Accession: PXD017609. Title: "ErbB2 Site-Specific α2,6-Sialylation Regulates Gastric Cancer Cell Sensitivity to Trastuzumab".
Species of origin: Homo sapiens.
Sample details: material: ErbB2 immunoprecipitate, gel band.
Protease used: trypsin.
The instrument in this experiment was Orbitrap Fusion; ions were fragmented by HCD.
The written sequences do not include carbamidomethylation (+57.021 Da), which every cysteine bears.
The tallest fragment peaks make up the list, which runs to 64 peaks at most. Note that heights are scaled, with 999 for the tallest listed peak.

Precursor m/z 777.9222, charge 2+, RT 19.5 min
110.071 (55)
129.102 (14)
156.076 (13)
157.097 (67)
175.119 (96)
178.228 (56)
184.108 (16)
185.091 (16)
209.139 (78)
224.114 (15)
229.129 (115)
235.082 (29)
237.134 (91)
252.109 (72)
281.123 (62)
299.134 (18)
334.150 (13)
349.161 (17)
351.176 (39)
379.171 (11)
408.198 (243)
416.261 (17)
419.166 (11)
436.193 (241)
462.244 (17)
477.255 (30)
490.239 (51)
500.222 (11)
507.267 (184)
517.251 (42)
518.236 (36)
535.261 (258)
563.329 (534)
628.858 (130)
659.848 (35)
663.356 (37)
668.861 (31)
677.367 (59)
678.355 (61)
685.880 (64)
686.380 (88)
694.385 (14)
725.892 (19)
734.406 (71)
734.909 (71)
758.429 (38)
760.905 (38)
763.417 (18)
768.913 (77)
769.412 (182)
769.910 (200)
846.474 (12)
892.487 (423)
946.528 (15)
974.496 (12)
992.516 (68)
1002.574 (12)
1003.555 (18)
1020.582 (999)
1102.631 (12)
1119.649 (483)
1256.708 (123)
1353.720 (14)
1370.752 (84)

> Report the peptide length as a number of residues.
The peptide is 14 residues long.

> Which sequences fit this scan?
SPNHVKITDFGLAR
Confidence: firm, 99%

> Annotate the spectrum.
[(1020.582, "y9"), (563.329, "y5"), (1119.649, "y10"), (892.487, "y8"), (535.261, "b5"), (408.198, "a4"), (436.193, "b4"), (769.910, "prec-17^2+ M+1"), (507.267, "a5"), (769.412, "prec-17^2+"), (628.858, "y11^2+"), (1256.708, "y11"), (229.129, "y2-17"), (175.119, "y1"), (237.134, "HV internal"), (686.380, "y12^2+ M+1"), (1370.752, "y12"), (209.139, "HV-28 internal"), (768.913, "prec-18^2+"), (252.109, "NH internal"), (734.909, "y13^2+ M+1"), (734.406, "y13^2+"), (992.516, "b9"), (157.097, "a2"), (685.880, "y12^2+"), (281.123, "b3-18"), (678.355, "y6"), (677.367, "y12-17^2+"), (110.071, "imm H"), (517.251, "b5-18"), (351.176, "NHV internal"), (758.429, "b7-18"), (663.356, "b6"), (518.236, "b5-17"), (725.892, "y13-17^2+"), (1003.555, "y9-17"), (299.134, "b3"), (349.161, "PNH internal"), (416.261, "y4"), (185.091, "b2"), (224.114, "NH-28 internal"), (1353.720, "y12-17"), (1002.574, "y9-18"), (1102.631, "y10-17"), (974.496, "b9-18"), (419.166, "b4-17")]

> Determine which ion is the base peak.
The peak at m/z 1020.582 is assigned to y9, which represents the last 9 residues (KITDFGLAR), charge 1+.

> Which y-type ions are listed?
y1, y4, y5, y6, y8, y9, y10, y11, y12 and y13.

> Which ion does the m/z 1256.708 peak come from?
The signal at m/z 1256.708 is annotated y11: the last 11 residues (HVKITDFGLAR), charge 1+.